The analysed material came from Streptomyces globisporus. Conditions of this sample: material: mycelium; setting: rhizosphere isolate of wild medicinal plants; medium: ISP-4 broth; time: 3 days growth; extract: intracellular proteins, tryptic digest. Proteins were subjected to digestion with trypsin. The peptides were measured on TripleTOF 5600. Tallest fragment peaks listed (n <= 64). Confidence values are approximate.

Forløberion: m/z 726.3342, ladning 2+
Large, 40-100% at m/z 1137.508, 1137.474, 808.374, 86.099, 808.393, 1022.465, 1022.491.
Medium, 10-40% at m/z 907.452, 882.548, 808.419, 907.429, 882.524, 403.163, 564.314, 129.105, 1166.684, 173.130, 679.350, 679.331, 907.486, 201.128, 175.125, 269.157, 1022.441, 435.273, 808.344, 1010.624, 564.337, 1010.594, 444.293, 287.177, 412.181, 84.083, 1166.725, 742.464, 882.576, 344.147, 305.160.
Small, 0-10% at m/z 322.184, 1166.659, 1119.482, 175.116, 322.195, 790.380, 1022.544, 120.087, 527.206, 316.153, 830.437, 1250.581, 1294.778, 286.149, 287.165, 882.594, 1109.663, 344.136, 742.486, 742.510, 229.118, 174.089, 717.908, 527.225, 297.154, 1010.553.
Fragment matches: y1 = 175.116 | y2 = 322.184 | y3 = 435.273 | y4 = 564.314 | y5 = 679.350 | y6 = 808.393 | y7 = 907.452 | y8 = 1022.491 | y9 = 1137.508 | y10 = 1250.581 | y2-NH3 = 305.160 | y6-H2O = 790.380 | y9-H2O = 1119.482 | b4-H2O = 297.154 | b5-H2O = 412.181 | b6-H2O = 527.206 | a3 = 174.089 | SLD internal = 316.153 | LDD internal = 344.147 | Imm-L/I = 86.099
Potential peptides:
- GGSLDDVEDELFR | 0.99
PTMs: none
Calculated mass: 1450.6576 Da
Precursor mass error: -2.6 ppm
Matched intensity: 38%
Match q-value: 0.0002
Observed mass: 1450.654 Da